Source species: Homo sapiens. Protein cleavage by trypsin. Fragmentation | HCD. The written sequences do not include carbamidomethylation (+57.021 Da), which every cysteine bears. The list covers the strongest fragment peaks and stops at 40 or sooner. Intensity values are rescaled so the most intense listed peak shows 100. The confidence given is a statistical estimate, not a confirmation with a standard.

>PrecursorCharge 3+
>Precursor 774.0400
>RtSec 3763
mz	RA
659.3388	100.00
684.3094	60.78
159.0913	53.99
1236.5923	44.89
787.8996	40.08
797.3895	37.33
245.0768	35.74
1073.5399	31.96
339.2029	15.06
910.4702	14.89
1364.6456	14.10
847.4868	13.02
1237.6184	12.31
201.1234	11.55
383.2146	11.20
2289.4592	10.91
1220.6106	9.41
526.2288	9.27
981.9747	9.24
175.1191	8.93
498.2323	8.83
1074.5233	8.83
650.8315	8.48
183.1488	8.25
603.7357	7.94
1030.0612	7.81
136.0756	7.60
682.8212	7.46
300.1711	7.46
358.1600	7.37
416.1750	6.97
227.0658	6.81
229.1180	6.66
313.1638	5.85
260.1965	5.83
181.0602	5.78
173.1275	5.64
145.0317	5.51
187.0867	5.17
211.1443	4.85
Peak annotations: immonium Y 136.08, immonium W 159.09, y1 175.12, internal-PL-CO 183.15, internal-DL-CO 201.12, internal-PL 211.14, b2-H2O 227.07, internal-DL 229.12, b2 245.08, internal-LW 300.17, internal-PLQ 339.20, b3 358.16, y3 383.21, y4 498.23, b4-H2O 526.23, y11²⁺ 682.82, y6 684.31, y13²⁺ 787.90, y7 797.39, y8 910.47, y9 1073.54, y10 1236.59, y11 1364.65
Peptide matches:
* EDLWSNPLQYYLLGEDAHR with an M+1 precursor (confidence 85%)
* EDLWSN[+0.9840]PLQYYLLGEDAHR (confidence 5%)
The 1 Da shift has two readings: isotope or deamidation.
Modifications: none; Formula: C105H151N27O33; Matched intensity: 67%; Bond coverage: 12 of 18; Source protein: Testis-specific Y-encoded-like protein 6 (TSPYL6, Q8N831); Location: 371-389